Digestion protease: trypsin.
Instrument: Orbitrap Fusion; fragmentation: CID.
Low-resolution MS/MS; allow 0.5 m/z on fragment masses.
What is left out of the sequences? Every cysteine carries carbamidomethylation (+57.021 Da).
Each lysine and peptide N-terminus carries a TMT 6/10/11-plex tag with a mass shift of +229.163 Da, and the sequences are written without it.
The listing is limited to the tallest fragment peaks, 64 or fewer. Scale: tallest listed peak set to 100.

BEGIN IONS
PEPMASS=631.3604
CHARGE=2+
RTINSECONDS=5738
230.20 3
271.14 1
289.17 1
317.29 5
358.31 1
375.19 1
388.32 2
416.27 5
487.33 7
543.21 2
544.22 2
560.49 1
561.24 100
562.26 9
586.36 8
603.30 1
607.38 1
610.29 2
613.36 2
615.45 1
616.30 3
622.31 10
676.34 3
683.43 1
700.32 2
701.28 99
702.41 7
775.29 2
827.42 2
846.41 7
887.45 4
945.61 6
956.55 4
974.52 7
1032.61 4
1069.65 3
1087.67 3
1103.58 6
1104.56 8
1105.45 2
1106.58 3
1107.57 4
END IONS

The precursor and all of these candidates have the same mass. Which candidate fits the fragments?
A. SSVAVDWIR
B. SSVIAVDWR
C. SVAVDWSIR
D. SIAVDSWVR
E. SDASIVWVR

C

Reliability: near certain
Peak identities:
  561.24 y4
  701.28 b5
  622.31 prec-H2O^2
  562.26 y4+i
  586.36 b4
  702.41 b5+i
  487.33 b3
  974.52 b7
  846.41 y7
  945.61 y8
  317.29 b1
  416.27 b2
  887.45 b6
  956.55 b7-H2O
  1069.65 b8-H2O
  1087.67 b8
  676.34 y5
  388.32 a2
  544.22 y4-NH3
  775.29 y6
  289.17 a1
  375.19 y3
  683.43 b5-H2O